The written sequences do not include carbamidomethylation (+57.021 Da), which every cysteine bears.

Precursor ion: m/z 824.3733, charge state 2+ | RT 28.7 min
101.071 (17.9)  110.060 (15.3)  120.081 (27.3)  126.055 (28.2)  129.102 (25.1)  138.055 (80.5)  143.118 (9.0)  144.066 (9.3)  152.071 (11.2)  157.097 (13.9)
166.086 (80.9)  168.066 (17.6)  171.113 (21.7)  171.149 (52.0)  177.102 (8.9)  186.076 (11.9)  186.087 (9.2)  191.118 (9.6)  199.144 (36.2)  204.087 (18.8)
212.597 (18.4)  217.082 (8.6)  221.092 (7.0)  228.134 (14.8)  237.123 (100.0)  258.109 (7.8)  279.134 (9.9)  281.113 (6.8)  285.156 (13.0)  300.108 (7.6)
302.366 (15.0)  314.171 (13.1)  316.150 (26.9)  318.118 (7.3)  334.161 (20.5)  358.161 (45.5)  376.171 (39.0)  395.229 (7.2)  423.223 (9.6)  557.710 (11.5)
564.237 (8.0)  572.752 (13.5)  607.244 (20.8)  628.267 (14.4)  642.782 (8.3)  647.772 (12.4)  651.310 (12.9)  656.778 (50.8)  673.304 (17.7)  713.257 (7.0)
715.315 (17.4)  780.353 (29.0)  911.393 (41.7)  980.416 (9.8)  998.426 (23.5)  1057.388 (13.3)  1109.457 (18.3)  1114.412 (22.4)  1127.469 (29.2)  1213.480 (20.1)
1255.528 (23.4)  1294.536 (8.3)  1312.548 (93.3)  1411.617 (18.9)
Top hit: VVDEAHEMSEQGVAF (0.99)
Modifications: none
Elemental formula: C70H106N18O26S
Precursor error: +4.5 ppm
Explained intensity: 59%
Protein: Dihydrolipoyl dehydrogenase (lpdA, A0AAN5R582)
Species: Legionella pneumophila
Measured neutral mass: 1646.732 Da
Termini: one end was not made by the enzyme
Residues the ladder does not order: E4-H6
Explained peaks: immonium Q at 101.07; immonium F at 120.08; int. GV-CO at 129.10; int. VA-CO at 143.12; int. GV at 157.10; y1 at 166.09; int. VA at 171.11; a2 at 171.15; int. QG at 186.09; b2 at 199.14; int. SE at 217.08; int. GVA at 228.13; y2 at 237.12; int. EQ at 258.11; int. QGV at 285.16; b3 at 314.17; b10 2+ at 564.24; b11 2+ at 628.27; b12-H2O 2+ at 647.77; b6 at 651.31; b12 2+ at 656.78; b7 at 780.35; b8 at 911.39; b9-H2O at 980.42; b9 at 998.43; b10-H2O at 1109.46; b10 at 1127.47; b11 at 1255.53; b12-H2O at 1294.54; b12 at 1312.55; b13 at 1411.62

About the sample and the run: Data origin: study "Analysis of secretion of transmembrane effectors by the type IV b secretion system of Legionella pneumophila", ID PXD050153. Taxonomy: Legionella pneumophila. Sucrose gradient membrane fractionation into 12 fractions, optional 8 M urea extraction, SDS-PAGE, in-gel trypsin/chymotrypsin digestion; Easy-nLC 1200 reversed phase 57 or 87 min gradient, Q Exactive HF data-dependent HCD. Enzyme used for proteolysis: trypsin. Acquired with HCD fragmentation.